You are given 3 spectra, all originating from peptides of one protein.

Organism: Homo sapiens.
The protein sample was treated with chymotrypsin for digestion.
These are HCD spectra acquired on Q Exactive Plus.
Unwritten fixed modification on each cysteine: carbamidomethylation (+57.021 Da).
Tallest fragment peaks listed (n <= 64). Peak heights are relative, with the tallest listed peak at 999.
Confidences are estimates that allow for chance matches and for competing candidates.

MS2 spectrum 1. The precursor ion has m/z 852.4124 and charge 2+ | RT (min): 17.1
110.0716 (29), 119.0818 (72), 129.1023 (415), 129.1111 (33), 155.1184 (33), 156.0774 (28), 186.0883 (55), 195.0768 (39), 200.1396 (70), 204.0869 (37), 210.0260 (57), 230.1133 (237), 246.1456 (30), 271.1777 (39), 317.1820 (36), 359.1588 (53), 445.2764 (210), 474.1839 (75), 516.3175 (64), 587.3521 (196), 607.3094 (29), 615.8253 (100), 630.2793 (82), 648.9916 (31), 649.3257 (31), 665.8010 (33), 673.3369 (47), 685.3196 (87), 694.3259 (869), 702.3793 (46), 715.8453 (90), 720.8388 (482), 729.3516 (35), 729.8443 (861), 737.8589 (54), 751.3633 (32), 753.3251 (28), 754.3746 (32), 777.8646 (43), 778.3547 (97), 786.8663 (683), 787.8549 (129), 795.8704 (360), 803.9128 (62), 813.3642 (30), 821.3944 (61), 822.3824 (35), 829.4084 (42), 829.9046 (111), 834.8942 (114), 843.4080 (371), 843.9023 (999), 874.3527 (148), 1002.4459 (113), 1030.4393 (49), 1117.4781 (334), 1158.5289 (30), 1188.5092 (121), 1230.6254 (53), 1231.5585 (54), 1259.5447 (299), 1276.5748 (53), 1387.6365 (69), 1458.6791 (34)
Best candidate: TQEDERDKDAAKANL, almost certain, 99%
Identified fragments:
186.0883  int AN
200.1396  int AK
230.1133  b2
246.1456  y2
271.1777  int AAK
317.1820  y3
359.1588  b3
445.2764  y4
474.1839  b4
516.3175  y5
587.3521  y6
607.3094  y11-NH3(2+)
615.8253  y11(2+)
630.2793  b11(2+)
673.3369  y12(2+)
685.3196  b12-H2O(2+)
694.3259  b12(2+)
702.3793  y7
720.8388  b13-H2O(2+)
729.3516  y13-NH3(2+)
729.8443  b13(2+)
737.8589  y13(2+)
777.8646  b14-H2O(2+)
778.3547  b14-NH3(2+)
786.8663  b14(2+)
843.4080  precursor-H2O(2+)
843.9023  precursor-NH3(2+)
874.3527  b7
1002.4459  b8
1117.4781  b9
1188.5092  b10
1231.5585  a11
1259.5447  b11
1387.6365  b12
1458.6791  b13

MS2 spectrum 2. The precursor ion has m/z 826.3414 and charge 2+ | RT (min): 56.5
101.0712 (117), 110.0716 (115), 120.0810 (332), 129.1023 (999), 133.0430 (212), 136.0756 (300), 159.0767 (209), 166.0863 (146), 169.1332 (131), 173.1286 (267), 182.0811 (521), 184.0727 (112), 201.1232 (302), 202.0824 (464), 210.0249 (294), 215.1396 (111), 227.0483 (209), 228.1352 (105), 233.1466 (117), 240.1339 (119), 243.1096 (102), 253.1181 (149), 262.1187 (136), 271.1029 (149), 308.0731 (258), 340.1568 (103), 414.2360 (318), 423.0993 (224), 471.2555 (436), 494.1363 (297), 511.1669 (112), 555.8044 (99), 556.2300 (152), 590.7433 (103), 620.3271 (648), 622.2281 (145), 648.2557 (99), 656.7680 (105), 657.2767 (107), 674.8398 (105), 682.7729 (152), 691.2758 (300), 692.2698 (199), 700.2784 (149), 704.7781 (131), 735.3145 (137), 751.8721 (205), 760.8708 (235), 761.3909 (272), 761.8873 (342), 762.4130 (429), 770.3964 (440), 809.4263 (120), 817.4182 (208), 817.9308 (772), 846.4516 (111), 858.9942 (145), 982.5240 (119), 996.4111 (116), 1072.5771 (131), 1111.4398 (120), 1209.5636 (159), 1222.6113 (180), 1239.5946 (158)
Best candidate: CM(ox)DAKINFDSNSAY, almost certain, 99%
Identified fragments:
120.0810  F immonium
133.0430  a1
136.0756  Y immonium
182.0811  y1
253.1181  y2
308.0731  b2
423.0993  b3
494.1363  b4
556.2300  b9(2+)
590.7433  b10-H2O(2+)
622.2281  b5
648.2557  b11-NH3(2+)
656.7680  b11(2+)
691.2758  b12-H2O(2+)
700.2784  b12(2+)
735.3145  b6

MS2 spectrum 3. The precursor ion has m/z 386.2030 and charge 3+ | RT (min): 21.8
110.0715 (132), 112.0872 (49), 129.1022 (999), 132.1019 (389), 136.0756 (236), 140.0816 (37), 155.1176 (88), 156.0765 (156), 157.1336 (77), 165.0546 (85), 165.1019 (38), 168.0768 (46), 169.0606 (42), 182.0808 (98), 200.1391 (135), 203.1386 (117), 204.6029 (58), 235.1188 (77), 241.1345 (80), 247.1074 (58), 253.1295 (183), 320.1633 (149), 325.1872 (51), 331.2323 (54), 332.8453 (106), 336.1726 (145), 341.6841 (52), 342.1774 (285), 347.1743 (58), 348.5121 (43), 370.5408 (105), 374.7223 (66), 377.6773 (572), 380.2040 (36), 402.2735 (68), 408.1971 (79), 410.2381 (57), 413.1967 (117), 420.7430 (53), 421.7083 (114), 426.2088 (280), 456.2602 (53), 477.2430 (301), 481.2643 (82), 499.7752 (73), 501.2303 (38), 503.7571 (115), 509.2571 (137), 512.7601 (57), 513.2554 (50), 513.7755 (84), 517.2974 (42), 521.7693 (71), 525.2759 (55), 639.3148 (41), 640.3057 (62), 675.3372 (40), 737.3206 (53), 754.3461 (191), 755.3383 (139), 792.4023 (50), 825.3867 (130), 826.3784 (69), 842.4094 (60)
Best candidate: (pyro)-QGTRVDDAKAL, almost certain, 99%
Identified fragments:
112.0872  R-NH3 immonium
132.1019  y1
169.0606  b2
203.1386  y2
204.6029  b4-H2O(2+)
331.2323  y3
380.2040  precursor-H2O(3+)
402.2735  y4
408.1971  b4-H2O
426.2088  b4
513.2554  b10(2+)
517.2974  y5
525.2759  b5
640.3057  b6
737.3206  b7-H2O
755.3383  b7
826.3784  b8

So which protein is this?
Succinate--CoA ligase [ADP-forming] subunit beta, mitochondrial (SUCLA2, Q9P2R7).

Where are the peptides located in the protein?
CMDAKINFDSNSAY (270-283), TQEDERDKDAAKANL (295-309), QGTRVDDAKAL (409-419).

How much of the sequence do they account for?
A total of 40 of 463 residues (9%).